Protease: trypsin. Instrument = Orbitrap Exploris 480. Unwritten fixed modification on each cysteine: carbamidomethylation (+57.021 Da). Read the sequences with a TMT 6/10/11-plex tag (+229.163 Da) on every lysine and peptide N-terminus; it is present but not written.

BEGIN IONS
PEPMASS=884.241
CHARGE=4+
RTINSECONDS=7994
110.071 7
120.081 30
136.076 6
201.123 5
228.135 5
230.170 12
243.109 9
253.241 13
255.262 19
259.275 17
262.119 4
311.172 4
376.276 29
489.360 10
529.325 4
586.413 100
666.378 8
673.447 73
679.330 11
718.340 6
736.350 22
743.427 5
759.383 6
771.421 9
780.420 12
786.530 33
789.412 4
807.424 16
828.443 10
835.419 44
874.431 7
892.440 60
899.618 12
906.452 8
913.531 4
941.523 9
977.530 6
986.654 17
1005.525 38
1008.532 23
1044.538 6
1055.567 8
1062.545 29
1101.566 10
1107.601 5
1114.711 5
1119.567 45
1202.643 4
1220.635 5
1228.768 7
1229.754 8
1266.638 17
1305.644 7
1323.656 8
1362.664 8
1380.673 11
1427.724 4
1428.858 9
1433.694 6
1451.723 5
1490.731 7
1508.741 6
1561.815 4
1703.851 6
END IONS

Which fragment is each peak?
* 120.081 = imm F
* 201.123 = int(VT)
* 228.135 = int(GLG)
* 230.170 = intact tag
* 243.109 = int(NQ)
* 262.119 = int(GGF)
* 376.276 = y1
* 489.360 = y2
* 586.413 = y3
* 673.447 = y4
* 679.330 = b5
* 718.340 = b6-H2O
* 736.350 = b6
* 771.421 = b7-CH4SO
* 786.530 = y5
* 807.424 = a7
* 828.443 = b8-CH4SO
* 835.419 = b7
* 874.431 = b8-H2O
* 892.440 = b8
* 899.618 = y6
* 941.523 = b9-CH4SO
* 977.530 = a9
* 986.654 = y7
* 1005.525 = b9
* 1044.538 = b10-H2O
* 1055.567 = b11-CH4SO
* 1062.545 = b10
* 1101.566 = b11-H2O
* 1114.711 = y8
* 1119.567 = b11
* 1202.643 = b12-CH4SO
* 1266.638 = b12
* 1305.644 = b13-H2O
* 1323.656 = b13
* 1362.664 = b14-H2O
* 1380.673 = b14
* 1428.858 = y11
* 1433.694 = b15-H2O
* 1451.723 = b15
* 1490.731 = b16-H2O
* 1508.741 = b16
* 1703.851 = b19-H2O

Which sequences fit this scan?
GSM[Oxidation]GTGVGLGGFGGAGVGGITAVTVNQSLLSPLK, probability 99%

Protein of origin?
Keratin, type II cytoskeletal 8 (Krt8, P11679), residues 50 to 83.